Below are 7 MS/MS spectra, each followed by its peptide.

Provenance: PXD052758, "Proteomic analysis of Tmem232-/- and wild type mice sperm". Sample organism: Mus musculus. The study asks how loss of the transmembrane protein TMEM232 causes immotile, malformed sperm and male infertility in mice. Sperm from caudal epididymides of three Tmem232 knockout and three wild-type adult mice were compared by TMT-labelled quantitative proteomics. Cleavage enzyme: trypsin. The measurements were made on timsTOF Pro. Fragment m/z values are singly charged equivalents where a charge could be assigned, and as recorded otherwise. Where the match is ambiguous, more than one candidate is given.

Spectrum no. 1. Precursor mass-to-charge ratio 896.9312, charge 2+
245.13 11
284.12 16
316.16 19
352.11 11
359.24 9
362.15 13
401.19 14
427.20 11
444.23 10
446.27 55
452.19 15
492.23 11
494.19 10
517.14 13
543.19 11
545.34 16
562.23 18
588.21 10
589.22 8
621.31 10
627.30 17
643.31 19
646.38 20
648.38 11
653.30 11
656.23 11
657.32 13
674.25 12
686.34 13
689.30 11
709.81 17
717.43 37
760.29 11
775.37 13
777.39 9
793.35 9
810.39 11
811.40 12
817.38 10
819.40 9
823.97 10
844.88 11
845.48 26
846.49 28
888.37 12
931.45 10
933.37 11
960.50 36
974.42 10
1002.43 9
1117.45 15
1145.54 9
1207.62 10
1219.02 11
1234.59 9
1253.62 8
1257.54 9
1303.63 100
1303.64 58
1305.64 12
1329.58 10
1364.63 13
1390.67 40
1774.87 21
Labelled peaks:
y12	1303.63
y4	446.27
y13	1390.67
y7	717.43
y9	960.50
y8	845.48
y6	646.38
y12-H2O(2+)	643.31
y5	545.34
b2	245.13
b13-H2O	1329.58
y3	359.24
ID: IMASSPDMDQATVSALR
ID confidence: 0.99

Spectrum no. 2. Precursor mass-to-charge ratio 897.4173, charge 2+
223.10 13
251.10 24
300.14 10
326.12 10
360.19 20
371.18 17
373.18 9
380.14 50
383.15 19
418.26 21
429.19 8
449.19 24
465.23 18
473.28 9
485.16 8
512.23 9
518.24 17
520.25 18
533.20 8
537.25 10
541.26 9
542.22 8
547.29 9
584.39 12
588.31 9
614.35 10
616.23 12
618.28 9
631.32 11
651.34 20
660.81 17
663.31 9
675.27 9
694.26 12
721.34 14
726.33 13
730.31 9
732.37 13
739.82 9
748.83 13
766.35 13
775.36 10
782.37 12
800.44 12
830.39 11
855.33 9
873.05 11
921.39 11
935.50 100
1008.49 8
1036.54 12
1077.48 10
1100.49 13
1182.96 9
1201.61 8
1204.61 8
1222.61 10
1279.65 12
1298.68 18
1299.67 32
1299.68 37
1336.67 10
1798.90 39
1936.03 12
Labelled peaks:
y8	935.50
y4	418.26
y9	1036.54
y12	1336.67
y11-NH3	1204.61
ID: YYMDGQTPC(+57.02)LFIASK
ID confidence: 0.90

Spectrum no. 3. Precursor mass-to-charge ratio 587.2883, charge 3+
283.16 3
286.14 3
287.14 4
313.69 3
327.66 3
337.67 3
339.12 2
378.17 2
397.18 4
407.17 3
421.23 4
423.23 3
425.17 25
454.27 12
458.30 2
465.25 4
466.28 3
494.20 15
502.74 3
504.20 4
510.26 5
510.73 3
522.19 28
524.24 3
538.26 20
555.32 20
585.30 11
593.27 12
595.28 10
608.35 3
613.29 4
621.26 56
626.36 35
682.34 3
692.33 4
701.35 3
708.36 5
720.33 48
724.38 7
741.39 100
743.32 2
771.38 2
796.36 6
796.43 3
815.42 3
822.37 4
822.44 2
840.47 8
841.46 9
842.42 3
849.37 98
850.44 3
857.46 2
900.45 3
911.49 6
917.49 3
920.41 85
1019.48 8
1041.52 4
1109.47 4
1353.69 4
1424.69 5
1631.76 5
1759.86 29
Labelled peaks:
y7	741.39
b8	849.37
b9	920.41
b6	621.26
b7	720.33
y6	626.36
p	1759.86
b5	522.19
internal DATH	425.17
y5	555.32
a5	494.20
a6	593.27
y4	454.27
b10	1019.48
y9	911.49
internal HVVE	465.25
y6-H2O	608.35
internal AVD	286.14
internal ATHI	423.23
y8-H2O	822.44
ID: (-17.03)-QDGTHVVEAVDATHIGK
ID confidence: 0.99

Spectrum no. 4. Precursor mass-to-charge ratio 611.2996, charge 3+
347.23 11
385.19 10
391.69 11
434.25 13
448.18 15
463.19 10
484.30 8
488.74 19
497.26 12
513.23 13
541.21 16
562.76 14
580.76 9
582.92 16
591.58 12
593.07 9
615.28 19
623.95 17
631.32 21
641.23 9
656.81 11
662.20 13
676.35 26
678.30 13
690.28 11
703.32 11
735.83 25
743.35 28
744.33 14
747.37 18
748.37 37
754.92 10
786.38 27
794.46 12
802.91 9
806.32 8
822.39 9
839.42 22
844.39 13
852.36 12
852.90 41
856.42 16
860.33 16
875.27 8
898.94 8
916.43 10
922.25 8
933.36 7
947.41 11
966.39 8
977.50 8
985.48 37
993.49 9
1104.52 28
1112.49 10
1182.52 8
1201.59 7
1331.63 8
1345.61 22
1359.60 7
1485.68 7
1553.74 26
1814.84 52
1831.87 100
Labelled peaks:
b12(2+)	743.35
y9	1104.52
y6	676.35
y7	839.42
b5	631.32
y8(2+)	488.74
b7	856.42
y3	347.23
y11-H2O(2+)	656.81
y7-NH3	822.39
b8	993.49
b12	1485.68
y10	1201.59
ID: KMELEPQHYDVDISK
ID confidence: 0.90

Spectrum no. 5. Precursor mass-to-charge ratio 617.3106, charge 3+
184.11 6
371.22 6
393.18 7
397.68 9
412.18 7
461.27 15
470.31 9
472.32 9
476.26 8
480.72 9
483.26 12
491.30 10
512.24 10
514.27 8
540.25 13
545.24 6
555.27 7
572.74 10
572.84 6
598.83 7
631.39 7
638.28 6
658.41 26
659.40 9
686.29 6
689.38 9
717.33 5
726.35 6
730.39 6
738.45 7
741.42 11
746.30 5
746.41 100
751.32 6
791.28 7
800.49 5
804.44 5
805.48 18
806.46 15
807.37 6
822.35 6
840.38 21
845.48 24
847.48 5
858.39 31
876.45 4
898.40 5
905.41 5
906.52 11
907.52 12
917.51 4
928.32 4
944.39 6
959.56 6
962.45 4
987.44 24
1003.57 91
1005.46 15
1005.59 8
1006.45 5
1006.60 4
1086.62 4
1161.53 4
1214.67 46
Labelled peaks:
y7	746.41
b7	858.39
y8	845.48
b8-H2O	987.44
b7-H2O	840.38
y4	461.27
b8	1005.46
y6	689.38
b10	1161.53
ID: EMKPWDAFVGLDNTVK
ID confidence: 0.90

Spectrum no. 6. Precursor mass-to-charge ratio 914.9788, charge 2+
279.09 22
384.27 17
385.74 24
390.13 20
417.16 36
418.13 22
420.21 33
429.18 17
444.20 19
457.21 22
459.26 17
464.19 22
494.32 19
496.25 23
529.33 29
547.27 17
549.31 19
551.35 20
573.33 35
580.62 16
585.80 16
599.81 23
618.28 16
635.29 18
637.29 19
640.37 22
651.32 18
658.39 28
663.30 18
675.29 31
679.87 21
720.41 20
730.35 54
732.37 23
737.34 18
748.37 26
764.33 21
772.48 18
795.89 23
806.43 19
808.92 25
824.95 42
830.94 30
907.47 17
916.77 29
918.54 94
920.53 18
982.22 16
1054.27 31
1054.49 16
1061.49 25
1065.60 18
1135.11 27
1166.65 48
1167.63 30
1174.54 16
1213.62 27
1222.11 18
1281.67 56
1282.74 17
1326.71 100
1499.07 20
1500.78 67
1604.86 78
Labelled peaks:
y7	918.54
y10	1281.67
y9	1166.65
y5	658.39
y12-H2O(2+)	732.37
y5-H2O	640.37
b7	764.33
y8	1065.60
b6	663.30
ID: SLFAEDTFFLELIQR
ID confidence: 0.90

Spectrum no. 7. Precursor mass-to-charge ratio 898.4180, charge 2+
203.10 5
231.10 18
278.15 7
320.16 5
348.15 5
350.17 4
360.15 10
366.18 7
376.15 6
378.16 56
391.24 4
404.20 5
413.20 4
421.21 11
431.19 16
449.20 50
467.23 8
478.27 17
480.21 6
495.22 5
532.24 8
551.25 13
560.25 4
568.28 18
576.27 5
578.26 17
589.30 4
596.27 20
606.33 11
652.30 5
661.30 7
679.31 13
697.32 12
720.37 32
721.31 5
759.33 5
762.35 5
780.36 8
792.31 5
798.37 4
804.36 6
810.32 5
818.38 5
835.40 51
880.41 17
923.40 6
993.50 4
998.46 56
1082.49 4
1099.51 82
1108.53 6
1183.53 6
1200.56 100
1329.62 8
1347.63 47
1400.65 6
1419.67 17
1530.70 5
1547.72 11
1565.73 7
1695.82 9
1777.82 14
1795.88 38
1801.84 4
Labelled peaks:
y10	1200.56
y9	1099.51
b3	378.16
y8	998.46
y7	835.40
b4	449.20
y11	1347.63
y6	720.37
b5	596.27
b2	231.10
a5	568.28
b5-H2O	578.26
y4	478.27
b4-H2O	431.19
b6-H2O	679.31
b6	697.32
y13-H2O	1547.72
y5	606.33
a4	421.21
b3-H2O	360.15
y11-H2O	1329.62
b7-H2O	780.36
internal FAFT	467.23
y13	1565.73
internal FAF	366.18
y2	278.15
y12-H2O	1400.65
y10-NH3	1183.53
internal EFA	348.15
y7-NH3	818.38
a2	203.10
internal EFAF	495.22
internal AFT	320.16
y3	391.24
y9-NH3	1082.49
a3	350.17
y5-NH3	589.30
b7	798.37
ID: TEFAFTTYDNQSIMK
ID confidence: 0.99